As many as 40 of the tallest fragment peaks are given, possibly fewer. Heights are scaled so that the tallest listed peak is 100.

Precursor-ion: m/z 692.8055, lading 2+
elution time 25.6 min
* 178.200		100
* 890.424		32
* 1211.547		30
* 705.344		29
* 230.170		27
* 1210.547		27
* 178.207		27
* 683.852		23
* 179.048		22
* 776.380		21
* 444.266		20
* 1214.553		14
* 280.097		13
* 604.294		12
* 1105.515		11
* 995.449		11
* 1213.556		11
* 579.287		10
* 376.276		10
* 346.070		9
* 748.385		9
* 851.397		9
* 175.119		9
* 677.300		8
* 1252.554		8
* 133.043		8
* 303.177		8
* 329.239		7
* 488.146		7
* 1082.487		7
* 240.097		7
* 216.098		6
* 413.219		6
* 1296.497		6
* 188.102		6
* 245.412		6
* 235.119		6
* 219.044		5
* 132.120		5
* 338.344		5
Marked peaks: 179.048 = y1 +C(cam) | 280.097 = y2 +T | 329.239 = b1 +(tmt)-V | 444.266 = b2 +D | 604.294 = b3 +C(cam) | 705.344 = b4 +T | 776.380 = b5 +A | 890.424 = b6 +N | 1105.515 = b8 +TN | 748.385 = a5 | 133.043 = imm C(cam) | 230.170 = tag ion
Shortlist:
1. (tmt)-VDC(cam)TANTNTC(cam) (confidence 0.99)
Mods: a TMT 6/10/11-plex tag on the N-terminus, carbamidomethylation on C3 and carbamidomethylation on C10
Formula: C50[13C]4H90N15[15N]O22S2
Theoretical neutral mass: 1383.5962 Da
Precursor error: +0.2 ppm
Matched intensity: 36%
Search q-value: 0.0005
Specificity: one end was not made by the enzyme

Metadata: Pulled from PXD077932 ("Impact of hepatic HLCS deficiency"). The origin of the sample is Mus musculus. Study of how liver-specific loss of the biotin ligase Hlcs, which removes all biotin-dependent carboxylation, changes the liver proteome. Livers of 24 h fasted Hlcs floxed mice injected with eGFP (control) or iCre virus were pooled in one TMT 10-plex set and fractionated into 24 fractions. Sample conditions: run type: fraction series; material: liver; genotype: Hlcs floxed; time: 24 h fasted; tmt mix: eGFP-injected control and iCre-injected Hlcs liver knockout; fraction: 6. The peptides come from proteins digested with trypsin. The instrument was Orbitrap Fusion Lumos, and the fragmentation method was HCD.